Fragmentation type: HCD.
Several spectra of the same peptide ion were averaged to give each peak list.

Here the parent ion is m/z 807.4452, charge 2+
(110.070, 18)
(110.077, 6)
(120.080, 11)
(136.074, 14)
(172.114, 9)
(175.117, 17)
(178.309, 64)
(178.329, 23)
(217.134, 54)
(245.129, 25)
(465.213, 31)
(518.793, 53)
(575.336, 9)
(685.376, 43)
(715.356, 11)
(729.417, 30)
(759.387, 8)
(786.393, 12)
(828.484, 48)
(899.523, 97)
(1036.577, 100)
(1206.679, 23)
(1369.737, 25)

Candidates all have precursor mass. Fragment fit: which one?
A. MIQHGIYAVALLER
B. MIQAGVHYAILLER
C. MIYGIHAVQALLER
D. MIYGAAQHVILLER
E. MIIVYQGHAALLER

Answer C: MIYGIHAVQALLER. Per candidate, the matched b and y ions number 4 for A, 4 for B, 14 for C, 7 for D and 4 for E.

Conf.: 99%
Peak assignments: 110.070 = imm H, 136.074 = imm Y, 175.117 = y1, 217.134 = a2, 245.129 = b2, 465.213 = b4, 518.793 = y9^2, 575.336 = y10^2, 685.376 = y12^2, 715.356 = b6, 729.417 = y6, 786.393 = b7, 828.484 = y7, 899.523 = y8, 1036.577 = y9, 1206.679 = y11, 1369.737 = y12